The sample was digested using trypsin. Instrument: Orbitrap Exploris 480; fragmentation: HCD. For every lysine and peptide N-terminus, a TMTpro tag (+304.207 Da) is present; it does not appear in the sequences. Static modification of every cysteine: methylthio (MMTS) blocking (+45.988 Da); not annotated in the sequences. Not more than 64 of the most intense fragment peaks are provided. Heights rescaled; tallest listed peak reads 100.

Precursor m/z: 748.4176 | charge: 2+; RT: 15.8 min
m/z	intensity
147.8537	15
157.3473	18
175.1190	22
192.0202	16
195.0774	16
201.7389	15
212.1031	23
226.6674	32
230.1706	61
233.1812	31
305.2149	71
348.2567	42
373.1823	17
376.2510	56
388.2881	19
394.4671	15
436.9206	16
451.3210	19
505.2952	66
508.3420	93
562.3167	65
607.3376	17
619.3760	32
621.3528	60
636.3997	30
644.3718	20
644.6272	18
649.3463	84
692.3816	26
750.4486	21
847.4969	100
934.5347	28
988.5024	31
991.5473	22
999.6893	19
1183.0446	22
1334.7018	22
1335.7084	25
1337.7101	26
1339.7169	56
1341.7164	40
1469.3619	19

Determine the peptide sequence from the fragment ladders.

Precursor m/z 748.4176, charge 2+, neutral mass 1494.821 Da.

y ions: C-terminus first, starting mass water plus a proton (19.018):
y1 451.3210: +432.3032 = K(+304.21)
y2 508.3420: +57.0210 = G
y3 636.3997: +128.0577 = Q
y4 750.4486: +114.0489 = N
y5 847.4969: +97.0483 = P
y6 934.5347: +87.0378 = S
y7 991.5473: +57.0126 = G
What remains between the final y ion and the whole peptide (MH+)? 504.28 = a gap that fits A + E, after taking off the terminal +304.21 (order open)

Take a proton (1.007) as the start and read the b series from the N-terminus:
b1 376.2510: +375.2437 = A with the terminal +304.21
b2 505.2952: +129.0442 = E
b3 562.3167: +57.0215 = G
b4 649.3463: +87.0296 = S
b 988.5024: +339.1561 = an unread stretch
Step from the last b ion to MH+ less water: 489.31 = a gap that fits G + K(+304.21) (order open)

We match the spectrum to AEGSPNQGK, calculated mass 1494.829 Da.

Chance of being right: 0.99
Fragment assignments:
ion	m/z
int PN	212.1031
intact tag	305.2149
a1	348.2567
b1	376.2510
y1	451.3210
b2	505.2952
y2	508.3420
b3	562.3167
y3-17	619.3760
a4	621.3528
y3	636.3997
b4	649.3463
y4	750.4486
y5	847.4969
y6	934.5347
b7	988.5024
y7	991.5473